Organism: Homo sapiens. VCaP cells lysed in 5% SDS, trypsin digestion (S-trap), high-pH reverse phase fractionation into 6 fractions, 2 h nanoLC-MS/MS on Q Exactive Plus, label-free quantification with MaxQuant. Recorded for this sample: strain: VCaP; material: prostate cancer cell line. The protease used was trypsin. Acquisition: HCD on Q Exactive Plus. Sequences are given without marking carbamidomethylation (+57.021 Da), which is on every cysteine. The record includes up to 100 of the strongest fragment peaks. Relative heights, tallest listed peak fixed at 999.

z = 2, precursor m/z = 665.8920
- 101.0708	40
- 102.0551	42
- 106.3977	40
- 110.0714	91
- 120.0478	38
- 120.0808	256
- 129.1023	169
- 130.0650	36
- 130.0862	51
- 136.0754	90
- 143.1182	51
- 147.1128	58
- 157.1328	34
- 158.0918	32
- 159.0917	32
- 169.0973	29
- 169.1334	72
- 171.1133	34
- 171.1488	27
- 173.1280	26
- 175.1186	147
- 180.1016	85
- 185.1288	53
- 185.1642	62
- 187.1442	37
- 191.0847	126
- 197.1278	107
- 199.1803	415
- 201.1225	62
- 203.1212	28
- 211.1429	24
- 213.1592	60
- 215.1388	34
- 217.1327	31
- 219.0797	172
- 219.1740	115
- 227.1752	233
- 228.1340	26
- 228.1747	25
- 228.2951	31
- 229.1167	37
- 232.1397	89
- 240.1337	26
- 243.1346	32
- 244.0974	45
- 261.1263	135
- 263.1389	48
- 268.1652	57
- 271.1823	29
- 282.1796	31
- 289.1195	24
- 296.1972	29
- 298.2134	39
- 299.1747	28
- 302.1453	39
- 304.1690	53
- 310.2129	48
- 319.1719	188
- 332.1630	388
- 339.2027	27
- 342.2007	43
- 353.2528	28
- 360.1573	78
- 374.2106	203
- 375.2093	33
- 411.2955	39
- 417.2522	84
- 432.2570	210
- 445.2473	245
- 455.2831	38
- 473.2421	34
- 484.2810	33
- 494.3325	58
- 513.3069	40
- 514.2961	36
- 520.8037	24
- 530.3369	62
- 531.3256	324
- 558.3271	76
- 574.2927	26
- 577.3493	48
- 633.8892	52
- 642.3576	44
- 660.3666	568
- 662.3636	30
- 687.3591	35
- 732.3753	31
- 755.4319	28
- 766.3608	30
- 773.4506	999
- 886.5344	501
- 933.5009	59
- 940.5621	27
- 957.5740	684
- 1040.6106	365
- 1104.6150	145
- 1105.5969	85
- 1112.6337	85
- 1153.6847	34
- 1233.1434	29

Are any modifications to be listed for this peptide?
Yes, this peptide has oxidation on M3.

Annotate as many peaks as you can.
  102.0551 Imm-E
  157.1328 int(AL-CO)
  158.0918 y1-NH3
  173.1280 int(LS-CO)
  175.1186 y1
  185.1288 int(AL)
  185.1642 int(VL-CO)
  191.0847 int(M(ox)A-CO)
  199.1803 a2
  201.1225 int(LS)
  213.1592 int(VL)
  215.1388 int(LE-CO)
  219.0797 int(M(ox)A)
  227.1752 b2
  229.1167 int(EV)
  232.1397 y2
  243.1346 int(LE)
  261.1263 int(LM(ox))
  298.2134 int(ALL)
  302.1453 y3-NH3
  310.2129 b3-CH4SO
  319.1719 y3
  332.1630 int(LM(ox)A)
  342.2007 int(LEV)
  374.2106 b3
  417.2522 a4
  432.2570 y4
  445.2473 b4
  455.2831 int(LLEV)
  494.3325 b5-CH4SO
  514.2961 y5-NH3
  530.3369 a5
  531.3256 y5
  558.3271 b5
  633.8892 prec-CH4SO++
  642.3576 y6-H2O
  660.3666 y6
  773.4506 y7
  886.5344 y8
  957.5740 y9
  1040.6106 y10-CH4SO
  1104.6150 y10
  1153.6847 y11-CH4SO

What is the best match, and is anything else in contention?
ILM(ox)ALLEVLSGR (confidence 99%)

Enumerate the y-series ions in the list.
y1, y2, y3, y4, y5, y6, y7, y8, y9 and y10.